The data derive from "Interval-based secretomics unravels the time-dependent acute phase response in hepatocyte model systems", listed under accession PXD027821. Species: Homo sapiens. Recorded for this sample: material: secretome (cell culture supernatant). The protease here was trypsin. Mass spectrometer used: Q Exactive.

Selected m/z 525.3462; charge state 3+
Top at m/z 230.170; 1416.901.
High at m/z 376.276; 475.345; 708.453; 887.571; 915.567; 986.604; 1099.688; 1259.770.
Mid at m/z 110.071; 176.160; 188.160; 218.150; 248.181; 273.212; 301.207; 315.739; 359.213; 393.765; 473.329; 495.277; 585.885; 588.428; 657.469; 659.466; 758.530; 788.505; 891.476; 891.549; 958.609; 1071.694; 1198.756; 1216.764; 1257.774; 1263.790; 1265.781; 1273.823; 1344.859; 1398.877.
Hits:
1. (+229.16)-AK(+229.16)QEALVK(+229.16), probability 99%
Chemical formula: C63[13C]12H131N14[15N]3O18
Calculated mass: 1573.0172 Da
Intensity explained: 61%
Bond coverage: 6 of 7
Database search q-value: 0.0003
Source protein: Protein FAM50A (FAM50A, Q14320)
Position in protein: 75-82
Species: Homo sapiens
Neutral mass: 1573.017 Da
Peaks accounted for: 230.170 [whole tag] | 273.212 [a1] | 301.207 [b1] | 376.276 [y1] | 393.765 [b3^2+] | 475.345 [y2] | 588.428 [y3] | 659.466 [y4] | 758.530 [a3] | 788.505 [y5] | 887.571 [a4] | 915.567 [b4] | 958.609 [a5] | 986.604 [b5] | 1071.694 [a6] | 1099.688 [b6] | 1198.756 [b7] | 1273.823 [y7]